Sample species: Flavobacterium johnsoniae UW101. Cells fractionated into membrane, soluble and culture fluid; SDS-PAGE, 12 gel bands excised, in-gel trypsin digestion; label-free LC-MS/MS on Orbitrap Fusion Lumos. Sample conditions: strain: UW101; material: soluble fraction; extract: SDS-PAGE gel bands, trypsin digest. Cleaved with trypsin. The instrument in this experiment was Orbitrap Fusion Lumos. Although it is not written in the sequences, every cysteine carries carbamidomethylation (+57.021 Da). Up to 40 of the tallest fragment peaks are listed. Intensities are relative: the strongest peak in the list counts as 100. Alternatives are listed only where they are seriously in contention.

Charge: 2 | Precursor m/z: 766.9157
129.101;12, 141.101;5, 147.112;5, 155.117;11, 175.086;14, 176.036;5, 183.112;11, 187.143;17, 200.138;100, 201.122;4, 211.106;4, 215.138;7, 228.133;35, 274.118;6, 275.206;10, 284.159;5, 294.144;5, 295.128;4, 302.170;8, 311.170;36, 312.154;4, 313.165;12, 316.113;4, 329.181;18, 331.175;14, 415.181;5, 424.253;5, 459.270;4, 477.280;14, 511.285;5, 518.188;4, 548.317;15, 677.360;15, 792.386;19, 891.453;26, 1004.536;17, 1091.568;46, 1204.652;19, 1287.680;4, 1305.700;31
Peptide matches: {"NITLSIVDEAW[Oxidation]KK": "90%"}
Elemental formula: C69H113N17O22 | Calculated mass: 1531.8246 Da | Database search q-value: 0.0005 | Precursor neutral mass: 1531.817 Da | Order not fixed by the main ion series: N1-I2
Peak labels: y1 at 147.11, y2 at 275.21, y3 at 477.28, y4 at 548.32, y5 at 677.36, y6 at 792.39, y7 at 891.45, y8 at 1004.54, y9 at 1091.57, y10 at 1204.65, y11 at 1305.70, b2 at 228.13, b3 at 329.18, y1-H2O at 129.10, y3-H2O at 459.27, y11-H2O at 1287.68, b2-NH3 at 211.11, b3-H2O at 311.17, b3-NH3 at 312.15, b4-H2O at 424.25, b5-H2O at 511.29, a2 at 200.14, internal-LS-H2O at 183.11, internal-IT-CO at 187.14, internal-LS at 201.12, internal-IT at 215.14, internal-AW[Oxidation] at 274.12, internal-TLS-H2O at 284.16, internal-TLS at 302.17, internal-DEA at 316.11, internal-W[Oxidation]K at 331.18, internal-VDEA at 415.18, internal-DEAW[Oxidation] at 518.19